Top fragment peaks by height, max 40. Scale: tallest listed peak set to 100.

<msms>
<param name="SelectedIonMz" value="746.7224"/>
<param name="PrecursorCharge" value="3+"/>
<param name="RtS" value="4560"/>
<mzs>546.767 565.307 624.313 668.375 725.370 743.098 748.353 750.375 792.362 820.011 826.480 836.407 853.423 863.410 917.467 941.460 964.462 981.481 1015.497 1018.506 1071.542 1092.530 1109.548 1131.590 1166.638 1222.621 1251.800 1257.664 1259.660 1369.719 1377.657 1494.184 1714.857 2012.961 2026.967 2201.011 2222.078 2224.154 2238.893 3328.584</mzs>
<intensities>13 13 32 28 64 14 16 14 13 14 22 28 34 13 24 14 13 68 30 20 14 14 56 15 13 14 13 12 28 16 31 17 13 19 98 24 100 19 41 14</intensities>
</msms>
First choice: VLETKW(+31.99)NLLQQQTTTTSSK (35%)
Fragment annotation: 981.481 y9, 725.370 y7, 1109.548 y10, 853.423 y8, 624.313 y6, 836.407 y8-17, 1222.621 y11, 1092.530 y10-17, 565.307 b9^2+, 546.767 y10-17^2+, 964.462 y9-17, 1257.664 b10

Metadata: The origin of the sample is Homo sapiens. Recorded for this sample: material: esophageal biopsy. The peptides result from digestion with trypsin. MS instrument: timsTOF Pro 2.